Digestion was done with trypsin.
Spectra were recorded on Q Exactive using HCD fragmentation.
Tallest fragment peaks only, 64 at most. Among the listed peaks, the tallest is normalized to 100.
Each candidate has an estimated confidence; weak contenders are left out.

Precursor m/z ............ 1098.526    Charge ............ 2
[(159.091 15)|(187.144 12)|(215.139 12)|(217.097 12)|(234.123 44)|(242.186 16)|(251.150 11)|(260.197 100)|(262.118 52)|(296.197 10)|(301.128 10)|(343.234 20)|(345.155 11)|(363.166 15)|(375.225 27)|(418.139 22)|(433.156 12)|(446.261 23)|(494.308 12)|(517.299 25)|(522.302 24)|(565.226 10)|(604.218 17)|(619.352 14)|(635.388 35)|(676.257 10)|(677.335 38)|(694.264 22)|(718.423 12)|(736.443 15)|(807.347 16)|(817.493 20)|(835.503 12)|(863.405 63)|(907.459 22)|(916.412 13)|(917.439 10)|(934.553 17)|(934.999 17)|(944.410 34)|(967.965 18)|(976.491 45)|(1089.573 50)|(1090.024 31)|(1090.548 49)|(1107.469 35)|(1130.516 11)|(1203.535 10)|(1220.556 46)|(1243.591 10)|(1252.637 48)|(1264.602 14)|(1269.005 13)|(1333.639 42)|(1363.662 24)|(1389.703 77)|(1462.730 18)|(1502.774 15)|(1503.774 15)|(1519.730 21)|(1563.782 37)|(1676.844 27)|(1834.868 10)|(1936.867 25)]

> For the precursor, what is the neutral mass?
The calculation (m/z − 1.00728) × 2 returns 2195.037 Da.

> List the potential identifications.
NFTSDEIHYLLWC(cam)AADLK
How sure: confident

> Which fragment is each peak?
159.091 (imm. W); 234.123 (a(2)); 242.186 (y(2)-H2O); 251.150 (IH internal); 260.197 (y(2)); 262.118 (b(2)); 301.128 (HY internal); 345.155 (b(3)-H2O); 363.166 (b(3)); 375.225 (y(3)); 418.139 (C(cam)AAD internal); 433.156 (TSDE internal); 446.261 (y(4)); 517.299 (y(5)); 565.226 (b(5)); 676.257 (b(6)-H2O); 677.335 (y(6)); 694.264 (b(6)); 807.347 (b(7)); 863.405 (y(7)); 916.412 (a(8)); 917.439 (y(15)^2); 944.410 (b(8)); 967.965 (y(16)^2); 976.491 (y(8)); 1089.573 (y(9)); 1090.024 (p-NH3^2); 1107.469 (b(9)); 1203.535 (b(10)-NH3); 1220.556 (b(10)); 1252.637 (y(10)); 1333.639 (b(11)); 1389.703 (y(11)); 1502.774 (y(12)); 1503.774 (y(12)+i); 1519.730 (b(12)); 1936.867 (b(16))

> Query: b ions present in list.
b2, b3, b5, b6, b7, b8, b9, b10, b11, b12 and b16.

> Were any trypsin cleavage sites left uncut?
None present.

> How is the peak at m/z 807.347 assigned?
At m/z 807.347: b(7), corresponding to the first 7 residues (NFTSDEI), charge 1+.

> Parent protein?
ornithine carbamoyltransferase (NEMVEDRAFT_v1g182282, A7RV06), residues 57 to 74.